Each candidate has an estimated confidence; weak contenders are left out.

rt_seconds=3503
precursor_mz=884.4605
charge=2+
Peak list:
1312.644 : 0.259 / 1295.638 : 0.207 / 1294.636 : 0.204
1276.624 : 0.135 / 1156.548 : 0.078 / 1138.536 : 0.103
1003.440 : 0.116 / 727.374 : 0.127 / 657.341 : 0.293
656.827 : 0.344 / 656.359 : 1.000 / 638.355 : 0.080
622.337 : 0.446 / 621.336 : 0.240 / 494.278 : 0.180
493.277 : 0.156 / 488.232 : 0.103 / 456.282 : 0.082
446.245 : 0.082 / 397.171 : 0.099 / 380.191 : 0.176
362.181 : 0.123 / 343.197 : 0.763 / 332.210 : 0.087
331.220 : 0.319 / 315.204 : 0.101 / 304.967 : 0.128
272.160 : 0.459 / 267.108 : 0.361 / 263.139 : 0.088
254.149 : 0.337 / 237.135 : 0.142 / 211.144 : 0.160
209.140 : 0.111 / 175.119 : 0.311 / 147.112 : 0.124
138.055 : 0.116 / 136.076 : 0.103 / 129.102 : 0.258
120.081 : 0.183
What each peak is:
- 175.119: y1 +R
- 331.220: y2 +R
- 446.245: y3 +D
- 1003.440: y8
- 1312.644: y11 +PLV
- 656.827: y11²⁺
- 272.160: b3 +ASL
- 343.197: b4 +A
- 456.282: b5 +I
- 1294.636: y11-H2O
- 254.149: b3-H2O
- 315.204: a4
- 1295.638: y11-H2O 13C
Rank 1: ASLAIPLVPESEDDRR (0.90)
Modified residues: none | Theoretical neutral mass: 1766.9163 Da | Error: -5.6 ppm | Explained intensity: 41% | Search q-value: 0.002 | Source protein: Probable splicing factor YJU2B (Yju2b, Q9D516) | Residues: 211-226 | Taxon: Mus musculus | Order taken from the database: A1-L3, P6-V8, P9-D13

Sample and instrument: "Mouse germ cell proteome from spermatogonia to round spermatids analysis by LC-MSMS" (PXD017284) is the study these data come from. Organism of origin: Mus musculus. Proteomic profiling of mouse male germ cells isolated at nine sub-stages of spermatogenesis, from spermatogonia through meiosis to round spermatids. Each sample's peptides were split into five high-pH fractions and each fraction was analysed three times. Cleavage enzyme: trypsin. Setup: Q Exactive HF, HCD.